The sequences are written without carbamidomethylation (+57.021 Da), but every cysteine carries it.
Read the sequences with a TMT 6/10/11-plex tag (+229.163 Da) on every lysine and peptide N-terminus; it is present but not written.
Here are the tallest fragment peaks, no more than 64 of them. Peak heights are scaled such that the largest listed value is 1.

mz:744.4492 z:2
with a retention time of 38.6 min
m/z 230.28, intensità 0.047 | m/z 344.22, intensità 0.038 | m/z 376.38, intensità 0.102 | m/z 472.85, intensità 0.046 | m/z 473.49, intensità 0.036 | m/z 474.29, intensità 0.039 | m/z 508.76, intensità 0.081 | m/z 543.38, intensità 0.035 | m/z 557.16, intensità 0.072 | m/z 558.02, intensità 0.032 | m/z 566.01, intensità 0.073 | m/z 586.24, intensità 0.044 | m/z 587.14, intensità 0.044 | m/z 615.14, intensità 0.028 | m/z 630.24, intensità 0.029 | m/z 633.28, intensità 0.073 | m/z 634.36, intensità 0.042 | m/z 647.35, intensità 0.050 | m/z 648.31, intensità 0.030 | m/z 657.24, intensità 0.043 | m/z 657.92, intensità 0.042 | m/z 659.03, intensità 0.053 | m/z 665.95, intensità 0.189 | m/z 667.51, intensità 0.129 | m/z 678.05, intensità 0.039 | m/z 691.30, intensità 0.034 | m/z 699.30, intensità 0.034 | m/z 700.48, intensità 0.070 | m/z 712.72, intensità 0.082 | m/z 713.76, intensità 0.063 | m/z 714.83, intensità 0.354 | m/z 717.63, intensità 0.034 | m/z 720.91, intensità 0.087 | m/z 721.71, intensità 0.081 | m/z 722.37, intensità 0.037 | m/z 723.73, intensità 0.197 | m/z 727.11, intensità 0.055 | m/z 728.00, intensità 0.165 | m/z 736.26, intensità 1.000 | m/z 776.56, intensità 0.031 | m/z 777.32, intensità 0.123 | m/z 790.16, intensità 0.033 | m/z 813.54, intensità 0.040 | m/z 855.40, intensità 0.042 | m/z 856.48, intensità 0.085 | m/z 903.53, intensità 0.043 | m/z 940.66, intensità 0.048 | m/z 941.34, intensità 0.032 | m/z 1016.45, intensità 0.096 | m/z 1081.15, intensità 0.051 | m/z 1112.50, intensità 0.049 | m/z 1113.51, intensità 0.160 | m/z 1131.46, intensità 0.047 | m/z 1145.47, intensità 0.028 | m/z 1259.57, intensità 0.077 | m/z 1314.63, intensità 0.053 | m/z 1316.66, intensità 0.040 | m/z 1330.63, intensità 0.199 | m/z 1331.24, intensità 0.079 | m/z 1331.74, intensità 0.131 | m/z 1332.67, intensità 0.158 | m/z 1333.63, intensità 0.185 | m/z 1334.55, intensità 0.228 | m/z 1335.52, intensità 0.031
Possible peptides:
#1 NELIRQEK, good
PTMs: only the fixed ones; Formula: C59[13C]8H116N16[15N]2O19; Theoretical neutral mass: 1486.8873 Da; Matched intensity: 25%; Backbone bonds with an ion: 6 of 7; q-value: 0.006; Source protein: Spectrin beta chain, non-erythrocytic 1 (Sptbn1, Q62261); Location: 412-419; Taxon: Mus musculus; Observed mass: 1486.884 Da
Marked peaks: b1 at 344.22, y1 at 376.38, y6^2+ at 508.76, b3 at 586.24, y3 at 633.28, b4 at 699.30, parent-NH3^2+ at 736.26, b5 at 855.40, b7 at 1112.50

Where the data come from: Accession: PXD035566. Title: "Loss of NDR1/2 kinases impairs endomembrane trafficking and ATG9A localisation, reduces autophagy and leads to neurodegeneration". The sample is from Mus musculus. Sample conditions: strain: C57BL/6J background; material: hippocampus; time: postnatal day 20; extract: total proteome (phospho-enrichment flow-through), high-pH reversed-phase fraction; tmt mix: 5 control and 5 Ndr1/2 double knockout hippocampi; fraction: high-pH fraction 4. Enzymatic digestion was performed using trypsin. These are CID spectra acquired on Orbitrap Eclipse. Expect fragment mass errors of up to 0.5 m/z.